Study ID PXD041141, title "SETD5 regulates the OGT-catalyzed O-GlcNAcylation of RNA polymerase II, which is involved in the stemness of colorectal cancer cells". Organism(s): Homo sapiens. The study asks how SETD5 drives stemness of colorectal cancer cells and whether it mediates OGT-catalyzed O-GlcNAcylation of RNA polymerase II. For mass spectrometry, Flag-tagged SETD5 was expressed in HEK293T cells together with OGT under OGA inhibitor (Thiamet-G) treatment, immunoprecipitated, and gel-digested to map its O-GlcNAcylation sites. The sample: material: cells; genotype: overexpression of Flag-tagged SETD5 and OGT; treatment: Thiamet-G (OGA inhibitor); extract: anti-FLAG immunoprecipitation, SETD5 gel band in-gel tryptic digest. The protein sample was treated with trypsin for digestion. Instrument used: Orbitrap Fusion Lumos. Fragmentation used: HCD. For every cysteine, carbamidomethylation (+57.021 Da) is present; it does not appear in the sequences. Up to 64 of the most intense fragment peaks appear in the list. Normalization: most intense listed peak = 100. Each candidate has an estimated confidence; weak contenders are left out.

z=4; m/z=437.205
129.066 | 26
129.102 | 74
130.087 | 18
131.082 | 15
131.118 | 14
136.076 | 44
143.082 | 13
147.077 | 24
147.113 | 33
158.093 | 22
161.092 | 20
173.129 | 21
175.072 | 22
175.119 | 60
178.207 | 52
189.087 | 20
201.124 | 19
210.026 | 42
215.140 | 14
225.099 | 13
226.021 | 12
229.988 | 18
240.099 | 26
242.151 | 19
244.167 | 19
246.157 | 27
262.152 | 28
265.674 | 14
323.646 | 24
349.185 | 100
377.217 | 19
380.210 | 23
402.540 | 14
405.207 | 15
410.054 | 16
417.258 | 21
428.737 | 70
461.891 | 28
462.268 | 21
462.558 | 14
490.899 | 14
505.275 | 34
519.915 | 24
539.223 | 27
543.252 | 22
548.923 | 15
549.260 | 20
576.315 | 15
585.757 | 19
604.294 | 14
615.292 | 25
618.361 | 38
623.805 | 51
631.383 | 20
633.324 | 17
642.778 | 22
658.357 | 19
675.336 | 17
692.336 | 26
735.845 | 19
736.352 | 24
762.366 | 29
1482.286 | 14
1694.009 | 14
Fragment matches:
175.12: y(1)+ +R
262.15: y(2)+ +S
349.19: y(3)+ +S
462.27: y(4)+ +I
576.32: y(5)+ +N
623.81: y(10)++
692.34: y(11)++ +H
461.89: y(11)+++
735.85: y(12)++ +S
490.90: y(12)+++
519.92: y(13)+++ +S
548.92: y(14)+++ +S
189.09: b(2)+ +TS
585.76: b(10)++
642.78: b(11)++ +N
158.09: y(1)-NH3+
615.29: y(10)-NH3++
161.09: a(2)+
549.26: y(14)+++ iso1
736.35: y(12)++ iso1
Candidate peptides:
  TSSSHCRPQENISSR (0.99)
PTMs: only the fixed ones | Elemental formula: C67H112N26O27S | Share of listed intensity explained: 35% | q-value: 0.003 | Protein match: Histone-lysine N-methyltransferase SETD5 (SETD5, Q9C0A6) | Peptide ends: one end was not made by the enzyme | Order taken from the database: C6-E10